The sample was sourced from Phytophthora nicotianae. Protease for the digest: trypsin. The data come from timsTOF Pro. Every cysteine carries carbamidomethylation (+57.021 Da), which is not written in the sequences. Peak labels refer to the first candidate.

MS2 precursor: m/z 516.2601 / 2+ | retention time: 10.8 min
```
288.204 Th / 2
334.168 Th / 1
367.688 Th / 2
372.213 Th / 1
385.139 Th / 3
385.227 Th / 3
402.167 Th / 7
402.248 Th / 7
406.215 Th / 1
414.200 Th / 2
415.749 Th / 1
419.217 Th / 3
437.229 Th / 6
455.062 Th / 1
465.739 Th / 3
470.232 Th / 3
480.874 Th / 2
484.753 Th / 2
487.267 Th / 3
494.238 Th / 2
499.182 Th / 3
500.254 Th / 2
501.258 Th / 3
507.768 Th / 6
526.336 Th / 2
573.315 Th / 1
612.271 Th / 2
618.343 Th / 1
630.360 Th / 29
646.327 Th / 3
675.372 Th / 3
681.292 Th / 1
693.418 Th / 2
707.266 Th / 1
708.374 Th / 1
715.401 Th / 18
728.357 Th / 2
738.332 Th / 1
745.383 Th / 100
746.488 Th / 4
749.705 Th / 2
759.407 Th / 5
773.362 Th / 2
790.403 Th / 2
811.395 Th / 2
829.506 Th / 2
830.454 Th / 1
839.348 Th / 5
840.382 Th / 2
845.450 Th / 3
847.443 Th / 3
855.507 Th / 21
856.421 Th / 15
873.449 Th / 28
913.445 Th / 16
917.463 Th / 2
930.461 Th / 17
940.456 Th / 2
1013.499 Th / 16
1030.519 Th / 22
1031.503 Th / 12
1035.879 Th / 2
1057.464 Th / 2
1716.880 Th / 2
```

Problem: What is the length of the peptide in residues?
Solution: Residues: 9.

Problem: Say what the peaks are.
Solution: 745.383 y6; 630.360 y5; 873.449 y7; 930.461 y8; 913.445 y8-NH3; 856.421 y7-NH3; 402.248 y3; 402.167 b4; 437.229 y7^2+; 465.739 y8^2+; 385.227 y3-NH3; 385.139 b4-NH3; 728.357 y6-NH3; 612.271 b6-H2O; 414.200 int GQDI; 500.254 y4-NH3; 288.204 y2; 840.382 b8-NH3

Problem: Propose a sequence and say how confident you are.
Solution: TGQDIDNIR [99%]